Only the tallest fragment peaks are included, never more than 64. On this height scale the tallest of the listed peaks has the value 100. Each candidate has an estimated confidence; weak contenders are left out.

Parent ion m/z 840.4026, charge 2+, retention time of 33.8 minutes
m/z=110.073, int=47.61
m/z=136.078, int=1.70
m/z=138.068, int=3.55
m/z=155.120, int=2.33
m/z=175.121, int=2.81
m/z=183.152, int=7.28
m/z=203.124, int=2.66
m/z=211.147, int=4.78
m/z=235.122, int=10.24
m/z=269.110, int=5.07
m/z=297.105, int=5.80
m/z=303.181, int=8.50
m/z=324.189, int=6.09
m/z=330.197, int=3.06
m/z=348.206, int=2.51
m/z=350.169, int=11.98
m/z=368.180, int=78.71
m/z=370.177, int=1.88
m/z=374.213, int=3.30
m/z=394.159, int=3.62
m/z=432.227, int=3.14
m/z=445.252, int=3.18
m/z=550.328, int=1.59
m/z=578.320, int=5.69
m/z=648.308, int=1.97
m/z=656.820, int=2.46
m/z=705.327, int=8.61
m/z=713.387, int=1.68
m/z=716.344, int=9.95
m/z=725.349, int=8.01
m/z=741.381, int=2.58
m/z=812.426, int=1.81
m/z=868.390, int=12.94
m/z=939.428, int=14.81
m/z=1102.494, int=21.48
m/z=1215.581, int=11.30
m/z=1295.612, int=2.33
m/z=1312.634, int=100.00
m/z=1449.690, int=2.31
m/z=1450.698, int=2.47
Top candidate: VMHPIYAYGSEEQR
P(correct): 0.99
Theoretical neutral mass: 1678.7773 Da
Intensity explained: 94%
From protein: Glutaryl-CoA dehydrogenase, mitochondrial (GCDH, Q92947)
Position in protein: 148-161
Observed mass: 1678.791 Da
Peak identities: [(110.073, "immonium H"), (136.078, "immonium Y"), (175.121, "y1"), (183.152, "PI-CO internal"), (203.124, "a2"), (211.147, "PI internal"), (235.122, "HP internal"), (269.110, "MH internal"), (303.181, "y2"), (348.206, "HPI internal"), (350.169, "b3-H2O"), (368.180, "b3"), (374.213, "PIY internal"), (432.227, "y3"), (445.252, "PIYA internal"), (550.328, "a5"), (578.320, "b5"), (648.308, "y11-NH3^2+"), (656.820, "y11^2+"), (705.327, "y6"), (713.387, "a6"), (716.344, "y12-H2O^2+"), (725.349, "y12^2+"), (741.381, "b6"), (812.426, "b7"), (868.390, "y7"), (939.428, "y8"), (1102.494, "y9"), (1215.581, "y10"), (1295.612, "y11-NH3"), (1312.634, "y11"), (1449.690, "y12"), (1450.698, "y12 13C")]

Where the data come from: The sample derives from Homo sapiens. Precursors were fragmented using HCD.